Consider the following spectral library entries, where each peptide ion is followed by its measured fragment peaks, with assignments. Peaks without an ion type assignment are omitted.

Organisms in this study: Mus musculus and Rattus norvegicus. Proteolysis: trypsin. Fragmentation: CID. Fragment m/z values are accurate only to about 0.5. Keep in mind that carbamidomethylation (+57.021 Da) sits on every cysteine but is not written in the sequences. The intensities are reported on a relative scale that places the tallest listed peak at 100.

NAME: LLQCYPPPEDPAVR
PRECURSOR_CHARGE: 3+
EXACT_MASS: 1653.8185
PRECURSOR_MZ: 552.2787
mz | I(rel) | label
--- | --- | ---
227.1 | 2.0 | b2
388.3 | 9.3 | b6++
437.0 | 8.1 | b7++
440.8 | 20.1 | y8++
442.3 | 18.6 | y4
443.4 | 4.2 | y4 iso1
489.4 | 100.0 | y9++
515.2 | 5.7 | b4
678.3 | 42.4 | b5
679.3 | 13.9 | b5 iso1
775.4 | 15.9 | b6
776.4 | 5.6 | b6 iso1
783.4 | 33.7 | y7
784.4 | 9.4 | y7 iso1
880.4 | 13.6 | y8
881.5 | 3.4 | y8 iso1
Posterior probability: 0.99

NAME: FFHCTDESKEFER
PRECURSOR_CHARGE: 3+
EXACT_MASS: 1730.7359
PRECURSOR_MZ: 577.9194
mz | I(rel) | label
--- | --- | ---
175.1 | 13.4 | y1
267.1 | 12.5 | a2
304.2 | 4.9 | y2
398.2 | 32.6 | y6++
414.2 | 7.0 | b3-H2O
432.3 | 14.0 | b3
451.2 | 19.0 | y3
453.9 | 37.3 | y7-H2O++
462.8 | 13.6 | y7++
479.9 | 100.0 | y11+++
520.4 | 8.0 | y8++
580.2 | 24.4 | y4
581.3 | 4.8 | y4 iso1
650.9 | 52.6 | y10++
708.4 | 5.5 | y5
719.4 | 97.5 | y11++
779.4 | 4.8 | b12++
795.3 | 5.6 | y6
808.3 | 12.9 | b6
937.4 | 8.8 | b7
Posterior probability: 0.99

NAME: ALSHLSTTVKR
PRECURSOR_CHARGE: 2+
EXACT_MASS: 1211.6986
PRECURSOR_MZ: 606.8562
mz | I(rel) | label
--- | --- | ---
175.1 | 3.6 | y1
381.3 | 5.0 | a4
402.1 | 3.5 | y3
409.3 | 12.2 | b4
471.3 | 33.0 | y8++
494.3 | 10.3 | a5
503.3 | 7.7 | y4
505.8 | 10.2 | y9-H2O++
514.8 | 42.9 | y9++
522.2 | 18.8 | b5
571.5 | 22.8 | y10++
691.4 | 100.0 | y6
804.5 | 59.3 | y7
805.5 | 3.5 | y7 iso1
892.5 | 3.9 | b9-H2O
941.5 | 8.1 | y8
1028.6 | 9.6 | y9
1038.6 | 2.7 | b10
Posterior probability: 0.99

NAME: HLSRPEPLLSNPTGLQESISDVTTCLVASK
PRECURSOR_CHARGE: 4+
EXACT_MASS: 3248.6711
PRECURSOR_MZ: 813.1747
mz | I(rel) | label
--- | --- | ---
623.1 | 32.7 | b11++
677.5 | 20.7 | y6
720.0 | 31.6 | b20+++
750.5 | 41.9 | b14++
778.4 | 25.8 | y7
779.5 | 13.5 | y7 iso1
875.9 | 12.7 | y16++
879.5 | 40.2 | y8
880.5 | 14.9 | y8 iso1
949.8 | 62.8 | b26+++
978.7 | 34.5 | y9
982.7 | 100.0 | b27+++
1035.7 | 57.7 | b19++
1093.5 | 21.4 | y10
1136.9 | 45.2 | b21++
1180.6 | 31.6 | y11
1181.6 | 12.4 | y11 iso1
Posterior probability: 0.99

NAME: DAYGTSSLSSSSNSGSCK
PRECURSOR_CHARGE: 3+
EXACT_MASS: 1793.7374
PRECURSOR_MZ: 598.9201
mz | I(rel) | label
--- | --- | ---
394.1 | 18.3 | y3
451.3 | 20.7 | y4
457.4 | 14.7 | y9++
485.5 | 16.9 | b10++
538.1 | 32.5 | y5
557.6 | 35.0 | y11++
572.1 | 36.3 | b12++
644.4 | 17.3 | y13++
652.2 | 40.2 | y6
682.4 | 13.9 | b7
723.3 | 84.8 | y15++
739.5 | 33.8 | y7
805.0 | 100.0 | y16++
826.4 | 22.9 | y8
Posterior probability: 0.99

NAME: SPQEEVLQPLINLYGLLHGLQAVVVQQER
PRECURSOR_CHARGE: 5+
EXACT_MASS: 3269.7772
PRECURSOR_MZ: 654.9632
mz | I(rel) | label
--- | --- | ---
432.4 | 5.4 | y3
560.3 | 15.4 | y4
571.4 | 3.5 | b5
659.5 | 9.8 | y5
660.4 | 4.4 | y5 iso1
670.4 | 23.4 | b6
671.4 | 5.0 | b6 iso1
758.5 | 14.8 | y6
759.5 | 4.9 | y6 iso1
783.5 | 10.2 | b7
784.5 | 2.7 | b7 iso1
787.7 | 100.0 | y21+++
911.5 | 9.2 | b8
912.5 | 4.3 | b8 iso1
Posterior probability: 0.99